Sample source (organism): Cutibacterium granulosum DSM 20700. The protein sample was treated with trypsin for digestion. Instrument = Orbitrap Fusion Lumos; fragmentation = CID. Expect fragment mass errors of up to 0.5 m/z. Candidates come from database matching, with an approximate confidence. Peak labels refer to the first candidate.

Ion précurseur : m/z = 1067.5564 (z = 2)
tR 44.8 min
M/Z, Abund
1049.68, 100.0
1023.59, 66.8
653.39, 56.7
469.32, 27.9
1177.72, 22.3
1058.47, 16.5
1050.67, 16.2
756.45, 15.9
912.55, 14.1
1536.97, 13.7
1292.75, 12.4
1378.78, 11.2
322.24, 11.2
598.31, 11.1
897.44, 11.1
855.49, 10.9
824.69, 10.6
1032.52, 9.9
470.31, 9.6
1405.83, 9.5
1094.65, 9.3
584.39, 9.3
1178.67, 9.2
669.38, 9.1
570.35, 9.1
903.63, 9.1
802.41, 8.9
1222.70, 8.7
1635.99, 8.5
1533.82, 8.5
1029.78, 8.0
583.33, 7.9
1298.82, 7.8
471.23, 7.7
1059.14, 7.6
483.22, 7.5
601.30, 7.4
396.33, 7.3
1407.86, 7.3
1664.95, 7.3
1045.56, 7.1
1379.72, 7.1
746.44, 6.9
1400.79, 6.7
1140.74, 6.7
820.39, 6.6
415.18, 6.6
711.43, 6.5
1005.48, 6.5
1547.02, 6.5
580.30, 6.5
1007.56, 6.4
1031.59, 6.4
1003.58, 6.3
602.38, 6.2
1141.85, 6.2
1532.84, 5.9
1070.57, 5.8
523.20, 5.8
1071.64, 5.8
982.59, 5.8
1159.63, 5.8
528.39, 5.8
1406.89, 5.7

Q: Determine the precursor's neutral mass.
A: In daltons, 2133.098, from (m/z − 1.00728) × 2.

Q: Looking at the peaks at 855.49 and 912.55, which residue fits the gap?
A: The gap comes to 57.06. The residue that fits is glycine (G), residue mass 57.02.

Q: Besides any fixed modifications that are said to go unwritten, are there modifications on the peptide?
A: None to report.

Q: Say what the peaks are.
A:
  570.35 y(6)
  669.38 y(7) +V
  756.45 y(8) +S
  855.49 y(9) +V
  912.55 y(10) +G
  1177.72 y(12) +HQ
  1292.75 y(13) +D
  1405.83 y(14) +L
  1536.97 y(15) +M
  598.31 b(7)
  1094.65 b(11)
  1222.70 b(12) +Q
  1378.78 b(14) +GV
  1635.99 b(17) +SVA
  897.44 b(19) 2+ +GT
  1159.63 y(12)-H2O
  396.33 b(5)-H2O
  711.43 b(8)-H2O
  824.69 b(9)-H2O
  1547.02 b(16)-H2O
  1664.95 a(18)
  1023.59 y(11)-NH3 or y(21) 2+
  1058.47 precursor-H2O 2+
  1178.67 y(12) 13C
  1379.72 b(14) 13C
  1406.89 y(14) 13C

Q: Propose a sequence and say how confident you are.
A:
  SAALAALMLDHQGVSVAGTHGK | very strong

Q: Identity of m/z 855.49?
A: At m/z 855.49 the ion is y(9), which denotes the last 9 residues (VSVAGTHGK), charge 1+.

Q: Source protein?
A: UDP-N-acetylmuramate--L-alanine ligase (murC, U1GH24), residues 105 to 126.

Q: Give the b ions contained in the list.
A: b7, b11, b12, b14, b17 and b19.

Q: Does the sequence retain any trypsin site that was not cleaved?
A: Count: 0.